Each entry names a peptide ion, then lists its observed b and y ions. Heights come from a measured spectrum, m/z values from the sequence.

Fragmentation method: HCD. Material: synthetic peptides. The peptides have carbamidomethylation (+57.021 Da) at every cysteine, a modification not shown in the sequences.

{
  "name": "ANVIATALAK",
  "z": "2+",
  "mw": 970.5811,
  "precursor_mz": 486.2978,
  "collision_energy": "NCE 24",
  "mz": [900.5513,825.4828,786.5084,754.4457,687.4399,641.3617,574.3559,570.3246,503.3188,469.2769,450.7793,402.2711,398.2398,393.7578,344.2236,331.2340,285.1557,218.1499,186.0873,147.1128],
  "height": [1,1,37,1,100,1,97,1,14,3,2,3,7,6,2,3,52,3,90,2],
  "assignment": ["y9","b9","y8","b8","y7","b7","y6","b6","y5","b5","y9++","y4","b4","y8++","y7++","y3","b3","y2","b2","y1"]
}

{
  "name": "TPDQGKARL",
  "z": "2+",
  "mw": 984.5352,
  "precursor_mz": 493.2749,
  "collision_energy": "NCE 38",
  "mz": [787.4421,672.4152,544.3566,442.7511,359.2401,199.1077],
  "height": [97,100,73,59,22,17],
  "assignment": ["y7","y6","y5","y8++","y3","b2"]
}

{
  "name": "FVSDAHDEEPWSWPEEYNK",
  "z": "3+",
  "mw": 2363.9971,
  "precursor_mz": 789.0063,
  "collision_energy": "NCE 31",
  "mz": [1400.5753,1335.6005,1313.5433,1238.5476,1127.4640,1109.4717,1059.9374,1052.4684,1030.4113,965.4363,901.3687,779.3570,772.3260,700.7913,682.3043,668.3038,657.2991,564.2357,553.2617,483.2218,424.2191,390.1821,261.1557,247.1441,147.1128],
  "height": [4,2,4,2,5,1,4,21,44,18,12,100,8,3,8,4,7,6,13,3,9,22,10,9,3],
  "assignment": ["b12","y10","b11","y9","b10","y18++","y17++","y8","b9","y7","b8","y6","b7","b12++","y5","y10++","b6","b10++","y4","y7++","y3","y6++","y2","b2","y1"]
}

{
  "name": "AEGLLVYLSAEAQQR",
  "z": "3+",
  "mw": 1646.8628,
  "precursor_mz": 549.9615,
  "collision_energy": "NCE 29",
  "mz": [1164.6007,1065.5323,1017.5615,946.5244,902.4690,859.4924,789.3849,746.4083,702.3529,631.3158,583.3450,533.2698,502.2732,484.2766,451.7382,431.2361,395.1961,371.1925,351.6801,316.1616,303.1775,258.1085,251.6402,201.0870,175.1190],
  "height": [3,14,2,4,21,7,100,27,47,65,33,4,62,14,4,24,5,12,7,2,15,15,3,28,19],
  "assignment": ["y10","y9","b10","b9","y8","b8","y7","b7","y6","y5","b6","y9++","y4","b5","y8++","y3","y7++","b4","y6++","y5++","y2","b3","y4++","b2","y1"]
}

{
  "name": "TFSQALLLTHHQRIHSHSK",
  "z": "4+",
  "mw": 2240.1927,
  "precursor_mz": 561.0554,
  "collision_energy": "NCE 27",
  "mz": [889.5002,853.9817,797.4397,740.8976,714.0556,684.3556,665.0328,648.3351,636.0221,633.8318,593.3359,569.6569,565.3023,556.8086,531.9622,494.2675,249.1234,147.1128],
  "height": [29,11,17,16,10,12,100,2,2,7,16,6,2,14,6,2,17,7],
  "assignment": ["y15++","y14++","y13++","y12++","y18+++","y11++","y17+++","b6","y16+++","y10++","y15+++","y14+++","y9++","b10++","y13+++","y12+++","b2","y1"]
}

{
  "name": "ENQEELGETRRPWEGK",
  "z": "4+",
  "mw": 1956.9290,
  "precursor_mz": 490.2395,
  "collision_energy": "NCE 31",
  "mz": [793.8997,729.3784,664.8571,616.3090,610.3027,608.3151,604.6151,579.8044,572.2885,529.6022,519.2562,515.2831,486.5880,443.5739,405.8792,386.8720,343.8578,244.0928,204.1343,147.1128],
  "height": [21,36,60,7,7,97,7,7,4,34,4,25,64,100,80,3,24,8,54,23],
  "assignment": ["y13++","y12++","y11++","y5","y15+++","y10++","b15+++","y9++","y14+++","y13+++","y4","y8++","y12+++","y11+++","y10+++","y9+++","y8+++","b2","y2","y1"]
}

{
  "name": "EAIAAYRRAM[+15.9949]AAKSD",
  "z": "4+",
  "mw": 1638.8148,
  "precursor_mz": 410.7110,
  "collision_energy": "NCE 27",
  "mz": [504.2647,480.5856,466.2591,442.8910,433.2134,431.2240,420.2089,419.2119,395.5329,221.0768,201.0870,134.0448],
  "height": [9,40,1,100,1,1,1,21,3,5,1,4],
  "assignment": ["y14+++","y13+++","b8++","y12+++","y8++","b12+++","y4","y11+++","y10+++","y2","b2","y1"]
}